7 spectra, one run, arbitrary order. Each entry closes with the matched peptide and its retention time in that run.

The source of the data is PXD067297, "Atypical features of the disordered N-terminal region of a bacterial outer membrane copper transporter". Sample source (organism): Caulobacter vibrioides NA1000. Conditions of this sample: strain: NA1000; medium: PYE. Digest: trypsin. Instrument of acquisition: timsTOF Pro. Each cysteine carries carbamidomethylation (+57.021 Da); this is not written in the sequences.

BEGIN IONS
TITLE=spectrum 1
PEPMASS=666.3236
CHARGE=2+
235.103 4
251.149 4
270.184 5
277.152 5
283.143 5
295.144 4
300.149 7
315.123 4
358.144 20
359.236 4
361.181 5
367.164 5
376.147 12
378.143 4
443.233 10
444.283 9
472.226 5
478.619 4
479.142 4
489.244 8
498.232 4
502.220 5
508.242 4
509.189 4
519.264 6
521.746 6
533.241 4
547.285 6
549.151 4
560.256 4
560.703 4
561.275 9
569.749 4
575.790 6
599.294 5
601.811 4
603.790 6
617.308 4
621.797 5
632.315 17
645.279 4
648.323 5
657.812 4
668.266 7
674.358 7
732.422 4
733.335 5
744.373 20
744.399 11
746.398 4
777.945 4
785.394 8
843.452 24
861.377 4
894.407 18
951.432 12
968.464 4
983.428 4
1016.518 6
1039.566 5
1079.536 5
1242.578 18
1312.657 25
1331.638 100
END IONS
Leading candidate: ARFDAAFDGKYA
P(correct): 99%
Fragment annotation:
b5: 561.275
b6: 632.315
b8: 894.407
b9: 951.432
b10: 1079.536
b11: 1242.578
b11++: 621.797
b4-H2O: 472.226
prec-NH3++: 657.812
prec: 1331.638
Retention time: 28.5 min

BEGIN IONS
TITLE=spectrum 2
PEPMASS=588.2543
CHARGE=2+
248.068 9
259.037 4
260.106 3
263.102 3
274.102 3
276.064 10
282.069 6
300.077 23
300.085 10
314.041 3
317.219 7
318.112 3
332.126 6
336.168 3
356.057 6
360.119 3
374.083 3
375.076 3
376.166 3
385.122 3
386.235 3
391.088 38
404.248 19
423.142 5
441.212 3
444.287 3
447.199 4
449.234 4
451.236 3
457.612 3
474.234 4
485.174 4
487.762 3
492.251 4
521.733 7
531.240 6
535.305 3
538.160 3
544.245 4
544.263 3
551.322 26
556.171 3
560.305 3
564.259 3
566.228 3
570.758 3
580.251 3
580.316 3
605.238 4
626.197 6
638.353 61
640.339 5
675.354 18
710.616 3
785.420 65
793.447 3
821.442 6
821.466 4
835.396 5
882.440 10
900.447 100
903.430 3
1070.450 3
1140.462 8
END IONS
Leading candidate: DCDFSFSGLK
P(correct): 99%
Fragment annotation:
y3: 317.219
y4: 404.248
y5: 551.322
y6: 638.353
y7: 785.420
y8: 900.447
b2: 276.064
b3: 391.088
b4: 538.160
y4-H2O: 386.235
y8-H2O: 882.440
y9-H2O++: 521.733
a2: 248.068
internal DF: 263.102
Retention time: 37.4 min

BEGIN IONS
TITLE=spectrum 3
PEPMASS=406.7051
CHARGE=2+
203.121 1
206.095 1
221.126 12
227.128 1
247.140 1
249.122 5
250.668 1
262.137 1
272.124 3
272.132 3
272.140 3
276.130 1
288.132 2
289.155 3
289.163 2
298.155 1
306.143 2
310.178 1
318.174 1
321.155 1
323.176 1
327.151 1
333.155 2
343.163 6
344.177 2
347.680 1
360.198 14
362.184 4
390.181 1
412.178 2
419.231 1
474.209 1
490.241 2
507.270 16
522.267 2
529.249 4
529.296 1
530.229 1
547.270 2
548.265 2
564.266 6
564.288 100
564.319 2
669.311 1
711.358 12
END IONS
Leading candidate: TFGFAGGR
P(correct): 99%
Fragment annotation:
y3: 289.163
y4: 360.198
y5: 507.270
y6: 564.288
y7: 711.358
b2: 249.122
b3: 306.143
y3-NH3: 272.132
y5-NH3: 490.241
y6-NH3: 547.270
b3-H2O: 288.132
a2: 221.126
internal GFAG: 333.155
Retention time: 25.2 min

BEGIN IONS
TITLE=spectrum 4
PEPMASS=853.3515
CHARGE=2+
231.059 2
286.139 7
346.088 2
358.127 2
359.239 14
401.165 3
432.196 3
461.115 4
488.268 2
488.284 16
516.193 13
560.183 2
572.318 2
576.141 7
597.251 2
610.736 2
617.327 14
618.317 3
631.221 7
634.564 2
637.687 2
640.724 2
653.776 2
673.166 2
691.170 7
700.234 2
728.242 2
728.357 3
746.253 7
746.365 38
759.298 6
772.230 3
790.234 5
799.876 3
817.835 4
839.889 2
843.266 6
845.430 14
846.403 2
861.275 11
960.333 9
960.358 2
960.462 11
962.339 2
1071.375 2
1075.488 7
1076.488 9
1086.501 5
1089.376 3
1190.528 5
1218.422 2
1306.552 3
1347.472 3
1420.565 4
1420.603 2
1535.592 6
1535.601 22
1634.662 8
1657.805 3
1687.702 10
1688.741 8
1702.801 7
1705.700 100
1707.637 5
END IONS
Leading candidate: AVDDDDDDVEEELAR
P(correct): 99%
Fragment annotation:
y3: 359.239
y4: 488.284
y5: 617.327
y6: 746.365
y7: 845.430
y8: 960.462
y9: 1075.488
y10: 1190.528
y12: 1420.565
y13: 1535.601
y14: 1634.662
y14++: 817.835
b3: 286.139
b4: 401.165
b5: 516.193
b6: 631.221
b7: 746.253
b8: 861.275
b9: 960.333
b10: 1089.376
b11: 1218.422
b12: 1347.472
y6-H2O: 728.357
y13-H2O++: 759.298
b7-H2O: 728.242
b8-H2O: 843.266
b10-H2O: 1071.375
prec: 1705.700
internal DD: 231.059
internal DDD: 346.088
internal DDDD: 461.115
y9 13C: 1076.488
Retention time: 28.6 min

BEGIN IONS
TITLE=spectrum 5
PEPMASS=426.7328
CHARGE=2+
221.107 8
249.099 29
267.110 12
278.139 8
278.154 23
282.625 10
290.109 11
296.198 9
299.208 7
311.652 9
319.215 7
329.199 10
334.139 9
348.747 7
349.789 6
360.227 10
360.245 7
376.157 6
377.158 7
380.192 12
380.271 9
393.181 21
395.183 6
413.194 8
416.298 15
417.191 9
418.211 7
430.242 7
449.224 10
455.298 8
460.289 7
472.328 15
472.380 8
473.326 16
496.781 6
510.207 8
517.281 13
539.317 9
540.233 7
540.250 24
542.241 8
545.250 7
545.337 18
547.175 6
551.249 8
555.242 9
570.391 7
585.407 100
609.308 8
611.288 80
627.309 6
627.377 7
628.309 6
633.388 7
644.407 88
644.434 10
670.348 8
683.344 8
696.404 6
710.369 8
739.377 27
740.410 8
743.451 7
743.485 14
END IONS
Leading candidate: LKAFDMK
P(correct): 90%
Fragment annotation:
y2: 278.154
y3: 393.181
y4: 540.250
y5: 611.288
y6: 739.377
b4: 460.289
y3-NH3: 376.157
b3-NH3: 296.198
internal AFD: 334.139
Retention time: 20.9 min

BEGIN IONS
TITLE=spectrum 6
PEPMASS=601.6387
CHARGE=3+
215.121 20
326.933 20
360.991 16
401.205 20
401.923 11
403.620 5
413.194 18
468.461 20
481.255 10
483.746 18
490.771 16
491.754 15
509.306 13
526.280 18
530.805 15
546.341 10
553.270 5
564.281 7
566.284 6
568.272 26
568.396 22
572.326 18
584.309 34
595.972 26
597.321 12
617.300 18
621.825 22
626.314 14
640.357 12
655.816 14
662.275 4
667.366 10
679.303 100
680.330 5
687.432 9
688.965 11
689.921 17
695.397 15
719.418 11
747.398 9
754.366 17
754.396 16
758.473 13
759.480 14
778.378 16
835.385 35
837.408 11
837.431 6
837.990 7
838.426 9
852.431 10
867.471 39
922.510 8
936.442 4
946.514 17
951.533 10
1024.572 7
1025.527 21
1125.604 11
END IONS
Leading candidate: FHQLIDLTGVDYPER
P(correct): 99%
Fragment annotation:
y4: 564.281
y5: 679.303
y6: 778.378
y7: 835.385
y8: 936.442
b3: 413.194
b4: 526.280
b6: 754.396
b7: 867.471
b9: 1025.527
y5-NH3: 662.275
prec-NH3+++: 595.972
Retention time: 42.4 min

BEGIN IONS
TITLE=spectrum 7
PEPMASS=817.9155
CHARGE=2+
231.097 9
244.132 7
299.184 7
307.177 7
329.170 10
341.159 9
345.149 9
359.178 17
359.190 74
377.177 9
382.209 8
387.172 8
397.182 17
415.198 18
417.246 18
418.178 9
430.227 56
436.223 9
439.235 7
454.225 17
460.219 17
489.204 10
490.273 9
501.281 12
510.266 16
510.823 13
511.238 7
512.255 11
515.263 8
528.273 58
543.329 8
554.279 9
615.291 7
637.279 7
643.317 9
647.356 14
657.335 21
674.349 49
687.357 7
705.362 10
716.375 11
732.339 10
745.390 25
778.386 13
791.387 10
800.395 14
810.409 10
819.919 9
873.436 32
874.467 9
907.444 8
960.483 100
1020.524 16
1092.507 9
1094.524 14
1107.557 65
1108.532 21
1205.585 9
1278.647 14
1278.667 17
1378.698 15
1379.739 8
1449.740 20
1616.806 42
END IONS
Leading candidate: GQATGLFSQAMIAPDK
P(correct): 99%
Fragment annotation:
y3: 359.190
y4: 430.227
y6: 674.349
y7: 745.390
y8: 873.436
y9: 960.483
y10: 1107.557
y10++: 554.279
y13: 1378.698
y14: 1449.740
b5: 415.198
b6: 528.273
b11: 1092.507
b12: 1205.585
y2-H2O: 244.132
y14-H2O++: 716.375
b5-H2O: 397.182
b6-H2O: 510.266
b7-H2O: 657.335
Retention time: 40.3 min